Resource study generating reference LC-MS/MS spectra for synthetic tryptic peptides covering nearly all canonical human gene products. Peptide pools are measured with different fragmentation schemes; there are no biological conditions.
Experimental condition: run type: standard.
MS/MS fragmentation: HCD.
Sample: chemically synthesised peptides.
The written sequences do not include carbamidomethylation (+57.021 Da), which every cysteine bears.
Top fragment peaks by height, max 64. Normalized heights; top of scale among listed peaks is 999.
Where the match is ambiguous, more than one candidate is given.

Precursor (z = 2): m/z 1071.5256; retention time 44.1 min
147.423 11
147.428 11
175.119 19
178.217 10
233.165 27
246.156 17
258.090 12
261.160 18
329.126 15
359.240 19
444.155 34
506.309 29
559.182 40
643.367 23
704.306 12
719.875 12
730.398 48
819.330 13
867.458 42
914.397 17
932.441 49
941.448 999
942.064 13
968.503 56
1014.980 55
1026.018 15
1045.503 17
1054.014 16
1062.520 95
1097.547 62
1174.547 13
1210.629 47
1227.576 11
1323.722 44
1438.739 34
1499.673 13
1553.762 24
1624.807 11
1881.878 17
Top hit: LFPCADDLLETHSHFLAR [very high, 99%]
PTMs: only the fixed ones | Formula: C96H144N26O28S | Theoretical neutral mass: 2141.0364 Da | Precursor error: +0.1 ppm | Explained intensity: 95% | Precursor neutral mass: 2141.037 Da | Stretches of unproven order: P3-C4
Peak assignments: y1 at 175.119 | a2 at 233.165 | y2 at 246.156 | int(PC) at 258.090 | b2 at 261.160 | int(PCA) at 329.126 | y3 at 359.240 | int(PCAD) at 444.155 | y4 at 506.309 | int(PCADD) at 559.182 | y5 at 643.367 | b6 at 704.306 | y12(2+) at 719.875 | y6 at 730.398 | b7 at 819.330 | y7 at 867.458 | y16-18(2+) at 932.441 | y16(2+) at 941.448 | y8 at 968.503 | y17(2+) at 1014.980 | b9 at 1045.503 | prec-18(2+) at 1062.520 | y9 at 1097.547 | b10 at 1174.547 | y10 at 1210.629 | y11 at 1323.722 | y12 at 1438.739 | b13 at 1499.673 | y13 at 1553.762 | y14 at 1624.807 | y16 at 1881.878